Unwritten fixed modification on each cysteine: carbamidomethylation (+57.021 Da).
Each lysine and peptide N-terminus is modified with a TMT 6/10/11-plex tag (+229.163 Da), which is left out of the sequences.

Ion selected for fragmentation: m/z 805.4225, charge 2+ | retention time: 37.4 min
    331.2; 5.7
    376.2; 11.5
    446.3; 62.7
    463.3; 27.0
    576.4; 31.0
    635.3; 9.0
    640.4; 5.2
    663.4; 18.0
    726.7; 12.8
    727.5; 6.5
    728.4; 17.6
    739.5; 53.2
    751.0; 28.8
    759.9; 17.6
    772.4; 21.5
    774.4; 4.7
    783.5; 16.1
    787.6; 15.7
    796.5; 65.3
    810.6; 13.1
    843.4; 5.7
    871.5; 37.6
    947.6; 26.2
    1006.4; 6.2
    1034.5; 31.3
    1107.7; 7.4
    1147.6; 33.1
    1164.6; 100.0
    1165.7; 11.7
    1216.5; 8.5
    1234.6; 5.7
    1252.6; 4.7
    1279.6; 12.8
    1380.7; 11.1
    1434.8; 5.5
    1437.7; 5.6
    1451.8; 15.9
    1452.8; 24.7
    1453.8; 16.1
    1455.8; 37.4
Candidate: TDGCHAYLSK
Reliability: 0.99
Modified residues: only the fixed ones
Elemental formula: C64[13C]8H114N16[15N]2O21S
Share of listed intensity explained: 72%
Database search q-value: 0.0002
From protein: Adenylyl cyclase-associated protein 1 (CAP1, Q01518)
Location: 413-422
Precursor neutral mass: 1608.830 Da
Order not fixed by the main ion series: none
Fragment annotation:
    331.2; 5.7 b1
    376.2; 11.5 y1
    446.3; 62.7 b2
    463.3; 27.0 y2
    576.4; 31.0 y3
    635.3; 9.0 a4
    640.4; 5.2 y9²⁺
    663.4; 18.0 b4
    726.7; 12.8 ?
    727.5; 6.5 ?
    728.4; 17.6 ?
    739.5; 53.2 y4
    751.0; 28.8 ?
    759.9; 17.6 ?
    772.4; 21.5 a5
    774.4; 4.7 ?
    783.5; 16.1 ?
    787.6; 15.7 ?
    796.5; 65.3 precursor-H2O²⁺
    810.6; 13.1 y5
    843.4; 5.7 a6
    871.5; 37.6 b6
    947.6; 26.2 y6
    1006.4; 6.2 a7
    1034.5; 31.3 b7
    1107.7; 7.4 y7
    1147.6; 33.1 b8
    1164.6; 100.0 y8
    1165.7; 11.7 y8 isotope
    1216.5; 8.5 b9-H2O
    1234.6; 5.7 b9
    1252.6; 4.7 ?
    1279.6; 12.8 y9
    1380.7; 11.1 ?
    1434.8; 5.5 ?
    1437.7; 5.6 ?
    1451.8; 15.9 ?
    1452.8; 24.7 ?
    1453.8; 16.1 ?
    1455.8; 37.4 ?

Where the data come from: The sample material stems from Homo sapiens. Experimental condition: fraction: 2. Protein cleavage by trypsin. Spectra were acquired by CID fragmentation; the instrument was Orbitrap Fusion Lumos. Low-resolution MS/MS; allow 0.5 m/z on fragment masses.